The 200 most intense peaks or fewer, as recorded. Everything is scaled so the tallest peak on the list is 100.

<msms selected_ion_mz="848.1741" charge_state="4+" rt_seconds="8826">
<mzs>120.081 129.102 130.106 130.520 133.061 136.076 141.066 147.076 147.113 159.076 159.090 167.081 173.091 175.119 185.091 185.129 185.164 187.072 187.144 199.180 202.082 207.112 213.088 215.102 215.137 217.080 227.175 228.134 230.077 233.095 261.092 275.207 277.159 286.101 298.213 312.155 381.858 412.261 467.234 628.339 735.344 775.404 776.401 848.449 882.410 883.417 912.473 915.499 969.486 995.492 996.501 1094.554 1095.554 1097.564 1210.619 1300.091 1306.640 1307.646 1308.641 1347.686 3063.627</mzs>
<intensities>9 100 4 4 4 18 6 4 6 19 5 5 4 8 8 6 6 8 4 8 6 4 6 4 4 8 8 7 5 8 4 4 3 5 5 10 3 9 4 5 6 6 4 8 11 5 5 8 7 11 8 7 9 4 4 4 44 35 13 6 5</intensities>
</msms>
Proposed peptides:
#1 DANDTGSSEVQIALLTAEINHLQGHFSEHKK (good)
Mods: none | Elemental formula: C145H229N43O51 | Precursor mass error: +0.7 ppm | Share of listed intensity explained: 36% | Backbone bonds with an ion: 11 of 30 | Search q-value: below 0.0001 | Protein: Small ribosomal subunit protein uS15 (rpsO, B4F2C2) | Taxon: Proteus mirabilis
Peak annotations: 147.113 y_1; 275.207 y_2; 412.261 y_3; 628.339 y_5; 775.404 y_6; 912.473 y_7; 969.486 y_8; 1097.564 y_9; 1210.619 y_10; 1347.686 y_11; 187.072 b_2; 129.102 y_1-H2O; 159.076 a_2; 120.081 Imm-F; 130.106 y_1-H2O isotope; 776.401 y_6 isotope

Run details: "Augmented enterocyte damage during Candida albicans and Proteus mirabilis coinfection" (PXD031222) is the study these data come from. Species listed for the study: Candida albicans and Proteus mirabilis HI4320. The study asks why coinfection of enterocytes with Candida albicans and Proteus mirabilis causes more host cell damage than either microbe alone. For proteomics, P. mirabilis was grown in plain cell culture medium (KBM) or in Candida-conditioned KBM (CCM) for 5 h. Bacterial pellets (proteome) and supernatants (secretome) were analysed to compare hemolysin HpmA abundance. Sample details: strain: HI4320; medium: KBM cell culture medium; treatment: none (unconditioned medium); time: 5 h. Proteins were proteolysed with trypsin. The peptides were measured on Q Exactive HF.